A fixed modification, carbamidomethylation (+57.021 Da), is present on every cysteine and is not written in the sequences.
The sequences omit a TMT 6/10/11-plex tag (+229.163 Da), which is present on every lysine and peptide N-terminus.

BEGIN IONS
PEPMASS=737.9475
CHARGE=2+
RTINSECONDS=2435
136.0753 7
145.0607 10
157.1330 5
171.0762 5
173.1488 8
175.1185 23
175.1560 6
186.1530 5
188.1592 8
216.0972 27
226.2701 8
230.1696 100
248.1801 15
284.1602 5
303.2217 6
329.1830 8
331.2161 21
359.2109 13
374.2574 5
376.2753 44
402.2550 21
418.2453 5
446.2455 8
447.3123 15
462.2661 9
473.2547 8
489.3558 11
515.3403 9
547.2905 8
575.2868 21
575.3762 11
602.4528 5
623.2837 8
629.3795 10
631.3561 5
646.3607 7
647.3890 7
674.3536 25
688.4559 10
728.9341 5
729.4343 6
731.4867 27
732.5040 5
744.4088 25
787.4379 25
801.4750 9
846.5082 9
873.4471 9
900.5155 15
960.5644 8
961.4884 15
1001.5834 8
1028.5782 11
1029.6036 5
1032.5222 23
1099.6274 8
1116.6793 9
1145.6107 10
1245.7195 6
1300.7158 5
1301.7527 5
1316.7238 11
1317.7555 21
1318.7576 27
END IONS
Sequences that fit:
1. ESEVLLQAK, 99%
Modifications: only the fixed ones | Mass error: -0.3 ppm | Share of listed intensity explained: 44% | Taxon: Homo sapiens | Observed mass: 1473.880 Da
Marked peaks: {"230.1696": "cleaved tag", "331.2161": "a1", "359.2109": "b1", "376.2753": "y1", "418.2453": "a2", "446.2455": "b2", "447.3123": "y2", "547.2905": "a3", "575.2868": "b3", "575.3762": "y3", "646.3607": "a4", "674.3536": "b4", "688.4559": "y4", "728.9341": "precursor-H2O++", "729.4343": "precursor-NH3++", "787.4379": "b5", "900.5155": "b6", "1028.5782": "b7", "1099.6274": "b8", "1116.6793": "y8"}

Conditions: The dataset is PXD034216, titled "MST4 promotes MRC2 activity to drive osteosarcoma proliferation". Sample from Homo sapiens. Conditions of this sample: strain: SaOS-2; material: osteosarcoma cells; tmt mix: MST4 overexpression and empty vector control, three replicates each. Proteins were subjected to digestion with trypsin. MS2 spectra: HCD, acquired on Orbitrap Fusion.